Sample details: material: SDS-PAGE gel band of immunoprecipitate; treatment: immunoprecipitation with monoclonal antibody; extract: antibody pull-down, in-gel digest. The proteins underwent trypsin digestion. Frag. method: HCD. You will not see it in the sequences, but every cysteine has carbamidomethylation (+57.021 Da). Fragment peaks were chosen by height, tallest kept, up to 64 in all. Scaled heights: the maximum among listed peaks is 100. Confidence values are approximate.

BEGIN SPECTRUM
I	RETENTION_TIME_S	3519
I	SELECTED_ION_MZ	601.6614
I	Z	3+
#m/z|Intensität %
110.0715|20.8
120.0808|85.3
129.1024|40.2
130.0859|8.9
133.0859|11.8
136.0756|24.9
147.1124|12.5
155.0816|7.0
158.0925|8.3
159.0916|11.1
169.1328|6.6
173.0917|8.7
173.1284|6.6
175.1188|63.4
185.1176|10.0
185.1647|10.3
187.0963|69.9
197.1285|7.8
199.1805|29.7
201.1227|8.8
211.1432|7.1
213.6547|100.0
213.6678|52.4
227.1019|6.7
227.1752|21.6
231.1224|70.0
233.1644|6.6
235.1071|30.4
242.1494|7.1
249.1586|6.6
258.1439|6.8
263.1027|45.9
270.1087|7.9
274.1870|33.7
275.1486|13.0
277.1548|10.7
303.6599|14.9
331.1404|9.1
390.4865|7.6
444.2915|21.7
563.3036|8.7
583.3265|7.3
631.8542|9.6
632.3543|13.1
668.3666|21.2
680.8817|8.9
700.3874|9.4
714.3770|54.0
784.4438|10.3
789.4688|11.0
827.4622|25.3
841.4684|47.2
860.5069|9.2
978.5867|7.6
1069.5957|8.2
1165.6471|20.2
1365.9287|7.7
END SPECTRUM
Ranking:
* WGSLPPPGGLGGPWVAVR (0.90)
PTMs: none
Precursor mass error: -0.2 ppm
Backbone bonds with an ion: 8 of 17
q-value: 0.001
Taxon: Homo sapiens
Order not fixed by the main ion series: W1-S3, L4-P5, P7-L10, G12-W14, V15-A16
Explained peaks: 175.1188 -> y1; 841.4684 -> y8; 274.1870 -> y2; 444.2915 -> y4; 1165.6471 -> y12; 632.3543 -> y13(2+)+i; 159.0916 -> immonium W; 784.4438 -> y7; 631.8542 -> y13(2+); 331.1404 -> b3; 158.0925 -> y1-NH3; 583.3265 -> y12(2+)